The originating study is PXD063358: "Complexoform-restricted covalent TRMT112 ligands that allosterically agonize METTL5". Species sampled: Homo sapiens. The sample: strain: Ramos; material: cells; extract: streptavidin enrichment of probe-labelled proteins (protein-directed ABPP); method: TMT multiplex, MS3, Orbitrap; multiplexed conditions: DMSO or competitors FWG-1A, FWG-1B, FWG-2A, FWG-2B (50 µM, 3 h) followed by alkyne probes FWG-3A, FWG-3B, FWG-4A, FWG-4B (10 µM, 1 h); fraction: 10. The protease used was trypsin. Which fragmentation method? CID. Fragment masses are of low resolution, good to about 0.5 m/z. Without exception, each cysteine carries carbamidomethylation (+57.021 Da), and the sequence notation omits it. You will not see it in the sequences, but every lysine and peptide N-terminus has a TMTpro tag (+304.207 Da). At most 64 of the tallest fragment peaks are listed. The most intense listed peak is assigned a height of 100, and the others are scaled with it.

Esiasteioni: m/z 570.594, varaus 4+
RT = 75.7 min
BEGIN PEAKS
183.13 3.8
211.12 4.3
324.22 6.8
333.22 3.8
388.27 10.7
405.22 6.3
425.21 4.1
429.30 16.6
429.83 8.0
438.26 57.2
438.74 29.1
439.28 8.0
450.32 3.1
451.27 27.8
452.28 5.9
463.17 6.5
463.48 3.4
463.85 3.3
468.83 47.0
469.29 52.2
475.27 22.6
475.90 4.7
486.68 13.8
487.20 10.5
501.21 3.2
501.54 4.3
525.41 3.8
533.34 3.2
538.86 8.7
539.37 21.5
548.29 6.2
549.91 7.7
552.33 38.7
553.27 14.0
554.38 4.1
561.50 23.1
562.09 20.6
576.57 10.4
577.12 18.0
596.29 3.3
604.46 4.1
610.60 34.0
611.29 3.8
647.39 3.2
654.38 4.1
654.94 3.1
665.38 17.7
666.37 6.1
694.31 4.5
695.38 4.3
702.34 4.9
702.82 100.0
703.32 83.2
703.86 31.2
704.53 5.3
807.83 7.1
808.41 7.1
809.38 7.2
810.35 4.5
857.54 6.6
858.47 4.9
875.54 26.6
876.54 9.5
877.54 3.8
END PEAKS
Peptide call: DQFNYKPILTK, probability 0.99
Calculated mass: 2278.3507 Da
Species: Homo sapiens
Precursor neutral mass: 2278.347 Da
Residues the ladder does not order: D1-Q2, F3-N4, P7-I8
Marked peaks:
702.82,b6++
438.26,y5++
552.33,y2
451.27,y1
875.54,y5
665.38,y3
429.30,y5-H2O++
553.27,y2 M+1
486.68,b5++
876.54,y5 M+1
809.38,b4
548.29,b2
666.37,y3 M+1
452.28,y1 M+1
810.35,b4 M+1
654.38,y6++
647.39,y3-H2O